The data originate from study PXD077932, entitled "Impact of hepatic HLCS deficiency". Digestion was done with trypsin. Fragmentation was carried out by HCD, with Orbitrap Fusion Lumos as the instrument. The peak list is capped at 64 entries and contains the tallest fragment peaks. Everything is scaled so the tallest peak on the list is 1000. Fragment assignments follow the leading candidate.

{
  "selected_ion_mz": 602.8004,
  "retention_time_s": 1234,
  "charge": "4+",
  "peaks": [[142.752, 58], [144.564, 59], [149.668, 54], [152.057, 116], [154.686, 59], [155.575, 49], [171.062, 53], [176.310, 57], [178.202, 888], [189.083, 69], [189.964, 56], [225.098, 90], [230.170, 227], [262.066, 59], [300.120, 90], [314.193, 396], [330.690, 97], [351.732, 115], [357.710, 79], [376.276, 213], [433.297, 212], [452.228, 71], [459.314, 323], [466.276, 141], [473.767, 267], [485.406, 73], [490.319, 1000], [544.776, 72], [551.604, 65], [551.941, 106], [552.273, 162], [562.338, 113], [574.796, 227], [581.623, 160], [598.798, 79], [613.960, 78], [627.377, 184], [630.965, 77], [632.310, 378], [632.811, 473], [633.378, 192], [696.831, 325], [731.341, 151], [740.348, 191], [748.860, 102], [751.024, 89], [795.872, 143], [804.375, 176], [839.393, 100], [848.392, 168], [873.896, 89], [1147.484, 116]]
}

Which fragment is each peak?
376.276 y1+, 433.297 y2+, 490.319 y3+, 627.377 y4+, 314.193 y4++, 357.710 y5++, 351.732 b2++, 473.767 b4++, 574.796 b6++, 632.310 b7++, 696.831 b8++, 740.348 b9++, 804.375 b10++, 731.341 b9-H2O++, 225.098 int(SH), 230.170 cleaved tag, 632.811 b7++ M+1

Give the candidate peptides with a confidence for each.
(tmt)-K(tmt)DEDSDDESQSSHGGK(tmt) (confidence 99%)